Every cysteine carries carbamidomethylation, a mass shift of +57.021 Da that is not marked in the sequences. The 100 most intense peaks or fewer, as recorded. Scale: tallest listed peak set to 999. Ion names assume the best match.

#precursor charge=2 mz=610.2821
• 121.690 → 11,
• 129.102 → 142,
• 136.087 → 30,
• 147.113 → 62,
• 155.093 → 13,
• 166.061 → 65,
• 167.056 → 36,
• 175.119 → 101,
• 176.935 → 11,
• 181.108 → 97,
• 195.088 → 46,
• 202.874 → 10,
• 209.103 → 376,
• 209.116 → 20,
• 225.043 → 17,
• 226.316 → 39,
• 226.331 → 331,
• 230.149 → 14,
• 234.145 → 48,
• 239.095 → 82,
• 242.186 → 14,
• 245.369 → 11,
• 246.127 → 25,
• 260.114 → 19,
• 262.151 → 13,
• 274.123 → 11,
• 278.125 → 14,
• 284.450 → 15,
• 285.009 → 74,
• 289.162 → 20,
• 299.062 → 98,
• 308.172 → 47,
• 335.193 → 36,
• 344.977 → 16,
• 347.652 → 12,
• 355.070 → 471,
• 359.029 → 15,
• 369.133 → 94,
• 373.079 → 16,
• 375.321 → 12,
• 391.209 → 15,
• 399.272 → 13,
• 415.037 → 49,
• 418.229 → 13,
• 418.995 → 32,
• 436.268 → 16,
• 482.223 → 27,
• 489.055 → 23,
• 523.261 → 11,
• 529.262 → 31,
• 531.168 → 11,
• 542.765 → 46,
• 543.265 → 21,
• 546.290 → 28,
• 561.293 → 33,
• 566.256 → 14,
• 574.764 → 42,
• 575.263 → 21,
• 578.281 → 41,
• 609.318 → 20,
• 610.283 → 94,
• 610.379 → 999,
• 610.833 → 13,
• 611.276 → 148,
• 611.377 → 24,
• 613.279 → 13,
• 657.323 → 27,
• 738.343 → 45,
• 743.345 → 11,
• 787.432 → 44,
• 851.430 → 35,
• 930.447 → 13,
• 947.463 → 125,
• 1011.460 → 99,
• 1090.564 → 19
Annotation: 147.113 y1 +K; 234.145 y2 +S; 335.193 y3 +T; 851.430 y7; 1011.460 y8 +C; 574.764 y9 2+ +H; 209.103 b2 +AH; 369.133 b3 +C; 482.223 b4 +I; 738.343 b6 +QQ; 129.102 y1-H2O; 418.229 y4-CH4SO; 546.290 y5-CH4SO; 787.432 y7-CH4SO; 947.463 y8-CH4SO; 542.765 y9-CH4SO 2+; 566.256 y9-NH3 2+; 181.108 a2; 578.281 prec-CH4SO 2+; 610.283 prec 2+; 543.265 y9-CH4SO 2+ isotope; 575.263 y9 2+ isotope
Possible peptides:
1. AHCIQQM(+15.99)TSK [0.99]
Modifications: oxidation on M7
Theoretical neutral mass: 1218.5485 Da
Explained intensity: 32%
Bonds covered: 8 of 9
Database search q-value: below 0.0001
Precursor neutral mass: 1218.550 Da
Residues the ladder does not order: none

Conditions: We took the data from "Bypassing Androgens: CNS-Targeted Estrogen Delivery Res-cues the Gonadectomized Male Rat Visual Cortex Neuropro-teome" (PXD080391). Organism of origin: Rattus norvegicus. The sample: strain: Brown Norway; material: visual cortex; treatment: orchiectomy. Proteolysis was carried out with trypsin. Instrument: Orbitrap Exploris 480.